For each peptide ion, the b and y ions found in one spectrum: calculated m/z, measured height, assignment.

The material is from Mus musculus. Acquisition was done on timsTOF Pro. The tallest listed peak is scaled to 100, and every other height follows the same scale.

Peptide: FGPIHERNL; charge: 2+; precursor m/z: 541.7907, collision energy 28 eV
(302.150, 52) b3, (402.246, 51) y3, (531.289, 50) y4, (552.293, 23) b5, (668.347, 100) y5
(681.336, 21) b6, (781.432, 47) y6, (878.484, 42) y7, (935.506, 30) y8

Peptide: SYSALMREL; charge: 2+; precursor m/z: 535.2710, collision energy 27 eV
(338.135, 28) b3, (409.172, 36) b4, (417.246, 37) y3, (522.256, 25) b5, (548.286, 67) y4
(661.370, 85) y5, (732.407, 51) y6, (809.397, 22) b7, (819.439, 100) y7, (938.440, 15) b8
(982.503, 9) y8

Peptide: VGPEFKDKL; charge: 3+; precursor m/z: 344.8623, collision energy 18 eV
(325.697, 21) y5++, (375.224, 18) y3, (383.193, 17) b4, (390.219, 12) y6++, (438.745, 67) y7++
(451.243, 12) b8++, (467.256, 100) y8++, (503.319, 31) y4, (530.261, 14) b5, (650.387, 60) y5
(773.383, 12) b7, (779.430, 59) y6, (876.483, 12) y7

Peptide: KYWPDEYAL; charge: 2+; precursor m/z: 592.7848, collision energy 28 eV
(366.202, 34) y3, (478.245, 83) b3, (610.272, 61) y5, (690.325, 27) b5, (707.325, 61) y6
(819.367, 100) b6, (893.404, 52) y7, (982.430, 40) b7, (1053.468, 73) b8

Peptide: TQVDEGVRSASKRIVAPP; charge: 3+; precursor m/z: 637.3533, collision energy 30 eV
(329.182, 37) b3, (443.225, 51) b8++, (444.209, 26) b4, (522.259, 27) b10++, (591.359, 66) y11++
(630.273, 27) b6, (669.404, 71) y13++, (733.926, 46) y14++, (764.416, 41) b14++, (791.439, 100) y15++
(813.950, 47) b15++, (840.973, 74) y16++, (849.468, 62) b16++, (897.995, 33) b17++, (905.003, 36) y17++

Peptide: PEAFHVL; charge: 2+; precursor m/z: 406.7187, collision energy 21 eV
(298.140, 41) b3, (368.229, 44) y3, (445.208, 37) b4, (515.298, 14) y4, (582.267, 55) b5
(586.335, 80) y5, (681.336, 31) b6, (715.377, 100) y6

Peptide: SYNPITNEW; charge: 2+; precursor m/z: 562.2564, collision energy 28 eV
(334.140, 98) y2, (365.146, 7) b3, (448.183, 44) y3, (462.198, 92) b4, (549.230, 66) y4
(575.282, 46) b5, (676.330, 18) b6, (759.367, 83) y6, (790.373, 100) b7, (873.410, 52) y7
(919.416, 68) b8

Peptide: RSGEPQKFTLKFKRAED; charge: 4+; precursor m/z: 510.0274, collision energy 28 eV
(301.162, 7) b3, (328.162, 61) b6++, (383.198, 49) y6++, (430.204, 100) b4, (447.246, 51) y7++
(490.226, 35) y4, (503.788, 96) y8++, (516.267, 28) b9++, (527.257, 30) b5, (554.311, 56) y9++
(618.321, 64) y5, (627.846, 72) y10++, (636.857, 49) b11++, (655.316, 39) b6, (691.893, 34) y11++
(765.389, 30) y6, (783.411, 31) b7, (893.484, 47) y7, (940.997, 30) y16++, (1006.568, 37) y8

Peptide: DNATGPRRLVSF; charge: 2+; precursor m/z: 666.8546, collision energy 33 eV
(301.114, 93) b3, (352.187, 100) y3, (402.162, 78) b4, (459.183, 39) b5, (465.271, 52) y4
(621.372, 72) y5, (712.337, 37) b7, (868.438, 78) b8, (931.547, 71) y8, (1032.595, 48) y9
(1080.591, 27) b10, (1103.632, 29) y10

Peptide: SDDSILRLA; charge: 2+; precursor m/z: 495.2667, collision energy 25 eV
(318.093, 21) b3, (359.240, 27) y3, (405.125, 44) b4, (472.324, 100) y4, (518.209, 15) b5
(585.408, 64) y5, (631.293, 3) b6, (672.440, 66) y6, (787.394, 27) b7, (787.467, 56) y7
(900.479, 12) b8, (902.494, 20) y8

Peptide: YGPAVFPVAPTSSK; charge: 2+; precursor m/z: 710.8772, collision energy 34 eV
(318.145, 70) b3, (389.182, 61) b4, (488.250, 42) b5, (519.277, 46) y5, (590.314, 50) y6
(635.319, 83) b6, (689.383, 37) y7, (786.436, 100) y8, (902.477, 39) b9, (933.504, 75) y9
(1032.572, 38) y10

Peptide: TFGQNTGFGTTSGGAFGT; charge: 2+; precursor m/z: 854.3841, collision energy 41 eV
(306.145, 99) b3, (324.155, 91) y3, (548.246, 76) b5, (596.267, 100) y7, (649.294, 76) b6
(697.315, 71) y8, (798.363, 88) y9, (855.384, 71) y10, (910.405, 87) b9, (1011.453, 75) b10